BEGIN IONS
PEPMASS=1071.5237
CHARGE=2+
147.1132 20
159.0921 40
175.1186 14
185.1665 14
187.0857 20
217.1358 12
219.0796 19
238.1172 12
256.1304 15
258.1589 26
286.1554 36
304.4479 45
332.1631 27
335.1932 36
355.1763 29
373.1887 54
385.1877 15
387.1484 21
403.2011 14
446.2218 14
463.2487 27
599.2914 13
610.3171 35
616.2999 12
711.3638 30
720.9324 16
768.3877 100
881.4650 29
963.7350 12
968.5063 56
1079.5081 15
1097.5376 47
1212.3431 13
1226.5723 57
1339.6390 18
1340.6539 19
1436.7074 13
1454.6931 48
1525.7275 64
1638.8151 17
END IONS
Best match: VWSMLADLEESLGTFQSTK (99%)
Chemical formula: C95H148N22O32S | Calculated mass: 2141.0351 Da | Mass error: -1.0 ppm | Explained intensity: 76%
Labelled peaks:
mz,ion
147.1132,y1
159.0921,imm(W)
219.0796,internal SM
258.1589,a2
286.1554,b2
332.1631,internal SML
335.1932,y3
355.1763,b3-H2O
373.1887,b3
403.2011,internal SMLA
446.2218,y4-NH3
463.2487,y4
599.2914,b5-H2O
610.3171,y5
711.3638,y6
768.3877,y7
881.4650,y8
968.5063,y9
1097.5376,y10
1226.5723,y11
1436.7074,y13-H2O
1454.6931,y13
1525.7275,y14
1638.8151,y15

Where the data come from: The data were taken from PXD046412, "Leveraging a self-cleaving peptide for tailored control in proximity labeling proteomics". Sample from Homo sapiens. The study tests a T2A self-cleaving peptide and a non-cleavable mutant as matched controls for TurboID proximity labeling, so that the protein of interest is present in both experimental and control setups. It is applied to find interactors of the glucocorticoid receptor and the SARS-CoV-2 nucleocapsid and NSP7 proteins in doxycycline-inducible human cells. Experimental condition: material: cells; extract: streptavidin pull-down of biotinylated proteins. Protein digestion was performed with trypsin. MS used: Q Exactive HF. Charge deconvolution was applied to those fragments whose charge was readable.